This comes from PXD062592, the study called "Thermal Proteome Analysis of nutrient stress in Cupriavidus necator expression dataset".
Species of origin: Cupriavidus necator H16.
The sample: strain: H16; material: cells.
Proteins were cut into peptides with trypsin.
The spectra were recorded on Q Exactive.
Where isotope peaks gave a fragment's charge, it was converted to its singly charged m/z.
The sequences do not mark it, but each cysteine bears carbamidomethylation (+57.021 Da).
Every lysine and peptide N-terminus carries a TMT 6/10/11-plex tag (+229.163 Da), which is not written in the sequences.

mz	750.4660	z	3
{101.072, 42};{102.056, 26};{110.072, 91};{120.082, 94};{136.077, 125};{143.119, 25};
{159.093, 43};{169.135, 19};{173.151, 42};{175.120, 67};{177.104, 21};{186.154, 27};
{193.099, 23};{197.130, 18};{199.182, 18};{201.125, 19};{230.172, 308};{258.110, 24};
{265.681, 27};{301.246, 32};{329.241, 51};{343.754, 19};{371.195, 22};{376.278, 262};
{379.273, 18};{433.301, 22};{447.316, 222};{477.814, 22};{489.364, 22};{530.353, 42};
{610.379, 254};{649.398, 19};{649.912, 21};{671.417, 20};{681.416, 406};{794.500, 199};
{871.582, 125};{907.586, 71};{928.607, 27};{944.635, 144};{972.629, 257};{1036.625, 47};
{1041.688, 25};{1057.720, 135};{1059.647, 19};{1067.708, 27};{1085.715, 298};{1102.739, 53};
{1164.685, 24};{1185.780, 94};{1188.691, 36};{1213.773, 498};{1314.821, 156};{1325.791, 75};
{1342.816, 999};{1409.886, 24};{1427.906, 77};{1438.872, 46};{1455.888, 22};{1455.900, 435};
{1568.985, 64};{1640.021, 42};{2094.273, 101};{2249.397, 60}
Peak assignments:
m/z 376.278: y1 +K
m/z 447.316: y2 +A
m/z 610.379: y3 +Y
m/z 681.416: y4 +A
m/z 794.500: y5 +I
m/z 907.586: y6 +L
m/z 1036.625: y7 +E
m/z 1164.685: y8 +Q
m/z 329.241: b1 +V
m/z 343.754: b2++ +K
m/z 379.273: b3++ +A
m/z 871.582: b4 +N
m/z 972.629: b5 +T
m/z 1085.715: b6 +L
m/z 1213.773: b7 +Q
m/z 1342.816: b8 +E
m/z 1455.888: b9 +L
m/z 1568.985: b10 +I
m/z 1640.021: b11 +A
m/z 477.814: b5-H2O++
m/z 1067.708: b6-H2O
m/z 1325.791: b8-NH3
m/z 1438.872: b9-NH3
m/z 301.246: a1
m/z 944.635: a5
m/z 1057.720: a6
m/z 1185.780: a7
m/z 1314.821: a8
m/z 1427.906: a9
m/z 2249.397: parent
m/z 258.110: int QE
m/z 371.195: int LQE
m/z 101.072: imm Q
m/z 102.056: imm E
m/z 136.077: imm Y
m/z 230.172: intact tag
Candidates, best first:
1. VKANTLQELIAYAK - 0.99
PTMs: only the fixed ones
Formula: C95[13C]12H180N21[15N]3O27
Calculated mass: 2248.3763 Da
Precursor mass error: -0.1 ppm
Matched intensity: 79%
Backbone bonds with an ion: 13 of 13
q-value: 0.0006
Protein match: Probable extra-cytoplasmic solute receptor (H16_A2980, Q0K7G5)
Organism: Cupriavidus necator